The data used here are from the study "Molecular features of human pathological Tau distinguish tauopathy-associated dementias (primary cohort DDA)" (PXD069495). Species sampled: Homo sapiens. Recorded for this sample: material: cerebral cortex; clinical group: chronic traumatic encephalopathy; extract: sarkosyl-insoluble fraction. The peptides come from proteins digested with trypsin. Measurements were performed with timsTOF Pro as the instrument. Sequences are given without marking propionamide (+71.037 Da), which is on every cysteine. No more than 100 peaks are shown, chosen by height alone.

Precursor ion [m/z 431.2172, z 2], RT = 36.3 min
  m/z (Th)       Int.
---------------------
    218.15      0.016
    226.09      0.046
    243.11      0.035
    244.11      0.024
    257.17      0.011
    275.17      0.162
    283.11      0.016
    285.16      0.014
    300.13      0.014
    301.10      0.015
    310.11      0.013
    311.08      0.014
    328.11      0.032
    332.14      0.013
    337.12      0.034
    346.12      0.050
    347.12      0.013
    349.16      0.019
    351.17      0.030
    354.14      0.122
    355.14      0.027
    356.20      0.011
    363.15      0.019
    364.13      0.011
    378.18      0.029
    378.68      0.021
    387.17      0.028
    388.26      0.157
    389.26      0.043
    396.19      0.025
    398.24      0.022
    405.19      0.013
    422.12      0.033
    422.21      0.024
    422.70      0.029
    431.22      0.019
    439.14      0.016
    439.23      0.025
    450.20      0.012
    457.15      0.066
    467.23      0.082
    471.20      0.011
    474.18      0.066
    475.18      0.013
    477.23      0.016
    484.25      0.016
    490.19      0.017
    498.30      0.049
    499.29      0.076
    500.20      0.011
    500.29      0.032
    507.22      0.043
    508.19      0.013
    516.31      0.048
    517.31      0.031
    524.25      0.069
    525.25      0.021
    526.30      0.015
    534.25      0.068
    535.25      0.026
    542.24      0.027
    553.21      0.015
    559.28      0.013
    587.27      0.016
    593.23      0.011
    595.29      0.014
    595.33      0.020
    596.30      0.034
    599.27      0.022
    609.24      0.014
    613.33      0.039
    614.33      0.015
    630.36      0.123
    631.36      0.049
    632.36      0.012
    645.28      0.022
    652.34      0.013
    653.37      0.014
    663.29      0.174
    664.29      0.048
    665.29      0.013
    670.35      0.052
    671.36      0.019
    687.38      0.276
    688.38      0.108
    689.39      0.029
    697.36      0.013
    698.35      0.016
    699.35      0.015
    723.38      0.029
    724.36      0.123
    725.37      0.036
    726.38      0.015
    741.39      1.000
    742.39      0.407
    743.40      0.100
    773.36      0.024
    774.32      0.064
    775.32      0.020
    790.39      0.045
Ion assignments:
218.15: y2
275.17: y3
388.26: y4
516.31: y5
630.36: y6
687.38: y7
346.12: b3
474.18: b4
587.27: b5
499.29: y5-17
613.33: y6-17
670.35: y7-17
328.11: b3-18
457.15: b4-17
422.21: precursor-18^2+
422.70: precursor-17^2+
431.22: precursor^2+
300.13: int. GNQ
356.20: int. NQI
347.12: b3 13C
389.26: y4 13C
475.18: b4 13C
500.29: y5-17 13C
517.31: y5 13C
614.33: y6-17 13C
631.36: y6 13C
671.36: y7-17 13C
688.38: y7 13C
689.39: y7 13C2
Likeliest peptide: CGNQIGAK
Confidence: near certain
Modified residues: only the fixed ones | Theoretical neutral mass: 860.4174 Da | Intensity explained: 32% | Bond coverage: 6 of 7 | Measured neutral mass: 860.420 Da | Peptide ends: one end was not made by the enzyme | Order not fixed by the main ion series: A7-K8